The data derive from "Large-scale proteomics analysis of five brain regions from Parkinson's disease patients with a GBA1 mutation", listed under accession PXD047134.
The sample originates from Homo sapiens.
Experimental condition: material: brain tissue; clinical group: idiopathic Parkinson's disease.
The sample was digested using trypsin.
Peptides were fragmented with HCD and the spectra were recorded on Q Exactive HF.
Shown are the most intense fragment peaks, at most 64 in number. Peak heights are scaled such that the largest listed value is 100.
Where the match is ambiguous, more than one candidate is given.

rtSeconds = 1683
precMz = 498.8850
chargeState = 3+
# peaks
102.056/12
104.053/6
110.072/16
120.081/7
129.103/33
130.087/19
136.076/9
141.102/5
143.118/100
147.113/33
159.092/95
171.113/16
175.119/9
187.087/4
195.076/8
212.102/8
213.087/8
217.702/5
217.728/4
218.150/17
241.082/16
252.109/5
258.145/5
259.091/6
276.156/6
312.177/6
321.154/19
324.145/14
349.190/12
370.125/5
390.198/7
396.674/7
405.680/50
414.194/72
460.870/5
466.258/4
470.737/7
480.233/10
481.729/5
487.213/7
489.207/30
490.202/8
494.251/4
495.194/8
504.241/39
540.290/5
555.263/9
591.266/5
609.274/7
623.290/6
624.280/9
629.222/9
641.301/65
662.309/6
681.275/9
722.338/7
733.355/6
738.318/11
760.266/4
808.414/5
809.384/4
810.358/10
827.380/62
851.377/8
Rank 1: GGPAEDC(+57.02)GPVNEHR
How sure: probable
Mass error: +1.0 ppm
Share of listed intensity explained: 7%
Observed mass: 1493.633 Da
Explained peaks: 175.119 is y1, 312.177 is y2, 555.263 is y4, 808.414 is y7, 460.870 is y12^3, 212.102 is b3, 102.056 is immonium E, 110.072 is immonium H
Probably mixed in: GIWHNNEK, charge 2, m/z 499.25; its peaks: 147.113 is y1, 171.113 is b2, 276.156 is y2, 390.198 is y3, 494.251 is b4, 504.241 is y4, 641.301 is y5, 722.338 is b6, 827.380 is y6, 851.377 is b7